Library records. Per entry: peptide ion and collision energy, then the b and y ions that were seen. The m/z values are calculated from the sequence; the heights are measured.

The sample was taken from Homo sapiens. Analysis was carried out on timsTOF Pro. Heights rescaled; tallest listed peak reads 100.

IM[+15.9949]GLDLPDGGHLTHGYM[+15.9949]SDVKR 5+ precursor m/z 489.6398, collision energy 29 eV
261.127 28.8 "b2"
303.214 42.9 "y2"
318.148 43.6 "b3"
402.282 73.0 "y3"
431.232 30.1 "b4"
517.309 76.1 "y4"
546.259 59.5 "b5"
554.764 96.3 "y9^2+"
604.341 100.0 "y5"
605.288 37.4 "y10^2+"
659.343 30.1 "b6"
661.830 47.9 "y11^2+"
730.359 36.2 "y12^2+"
737.361 24.5 "b14^2+"
751.377 27.6 "y6"
756.396 34.4 "b7"
787.381 30.7 "y14^2+"
844.894 42.3 "y15^2+"
893.420 36.8 "y16^2+"
971.461 30.1 "y8"
1108.520 30.1 "y9"
1322.652 26.4 "y11"

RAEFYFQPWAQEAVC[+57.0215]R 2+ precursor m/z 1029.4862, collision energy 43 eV
357.188 37.1 "b3"
434.218 71.9 "y3"
505.255 77.5 "y4"
634.298 52.8 "y5"
667.320 100.0 "b5"
814.388 52.8 "b6"
942.447 66.3 "b7"
1116.526 40.5 "y9"
1296.616 24.7 "b10"
1424.675 95.5 "b11"
1554.716 54.0 "y12"

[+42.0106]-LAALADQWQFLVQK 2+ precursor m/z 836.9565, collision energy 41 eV
227.139 58.4 "b2"
275.171 40.8 "y2"
298.176 97.7 "b3"
374.240 46.1 "y3"
411.260 100.0 "b4"
482.297 81.5 "b5"
487.324 38.5 "y4"
597.324 53.1 "b6"
634.392 50.8 "y5"
725.383 49.2 "b7"
762.451 43.1 "y6"
911.462 37.7 "b8"
948.530 25.4 "y7"
1039.521 16.1 "b9"
1076.589 16.1 "y8"
1186.589 30.0 "b10"
1191.616 31.5 "y9"
1262.653 62.3 "y10"
1299.673 37.7 "b11"
1375.737 63.1 "y11"

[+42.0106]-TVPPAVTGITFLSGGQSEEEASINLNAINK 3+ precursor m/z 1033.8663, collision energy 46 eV
261.156 23.9 "y2"
374.240 67.5 "y3"
445.277 42.7 "y4"
508.277 33.3 "b5"
559.320 50.4 "y5"
672.404 58.1 "y6"
708.393 41.0 "b7"
765.414 41.9 "b8"
786.447 100.0 "y7"
899.531 44.4 "y8"
986.563 38.5 "y9"
1057.600 50.4 "y10"
1111.550 47.0 "y21^2+"
1247.127 55.6 "y24^2+"
1315.685 17.9 "y12"
1326.730 39.3 "b13"
1380.706 21.4 "y27^2+"
1429.233 20.5 "y28^2+"
1444.728 61.5 "y13"

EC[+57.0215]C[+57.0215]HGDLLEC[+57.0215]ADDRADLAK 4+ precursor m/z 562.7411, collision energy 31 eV
218.150 28.9 "y2"
290.081 34.1 "b2"
331.234 9.9 "y3"
337.203 20.1 "y6^2+"
394.717 57.1 "y7^2+"
446.261 17.9 "y4"
450.111 18.3 "b3"
452.230 43.6 "y8^2+"
487.749 34.4 "y9^2+"
517.298 27.1 "y5"
567.764 85.4 "y10^2+"
587.170 14.6 "b4"
632.285 100.0 "y11^2+"
644.192 17.9 "b5"
673.399 21.2 "y6"
688.827 46.5 "y12^2+"
759.219 67.4 "b6"
788.279 7.3 "b13^2+"
788.426 19.4 "y7"
866.330 16.5 "b14^2+"
872.303 8.4 "b7"
899.923 13.5 "y16^2+"
903.453 22.3 "y8"
959.362 19.0 "b16^2+"
974.490 28.6 "y9"
985.387 9.9 "b8"
1015.904 13.5 "b17^2+"
1114.429 3.7 "b9"
1134.521 14.6 "y10"
1263.563 9.9 "y11"
1376.647 12.8 "y12"
1460.524 8.1 "b12"

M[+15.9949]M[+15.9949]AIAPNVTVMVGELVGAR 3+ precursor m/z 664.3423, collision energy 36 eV
295.078 46.0 "b2"
303.178 14.9 "y3"
366.115 35.5 "b3"
400.735 21.6 "y8^2+"
402.246 18.4 "y4"
466.255 10.2 "y9^2+"
479.199 39.7 "b4"
515.330 32.7 "y5"
550.236 74.3 "b5"
566.313 23.5 "y11^2+"
644.373 49.5 "y6"
647.289 7.0 "b6"
701.394 100.0 "y7"
761.332 32.4 "b7"
800.462 40.0 "y8"
860.400 12.1 "b8"
931.503 51.1 "y9"
961.448 3.5 "b9"
1030.571 19.7 "y10"
1060.517 4.1 "b10"
1131.619 20.9 "y11"

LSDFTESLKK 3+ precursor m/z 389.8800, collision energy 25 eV
275.208 76.9 "y2"
316.150 100.0 "b3"
353.211 89.0 "y6^2+"
388.292 67.0 "y3"
426.745 100.0 "y7^2+"
463.219 58.3 "b4"
475.324 67.0 "y4"
484.258 60.4 "y8^2+"
527.774 27.5 "y9^2+"
604.366 55.0 "y5"
705.414 96.7 "y6"
780.341 42.9 "b7"
852.483 80.2 "y7"
967.509 64.9 "y8"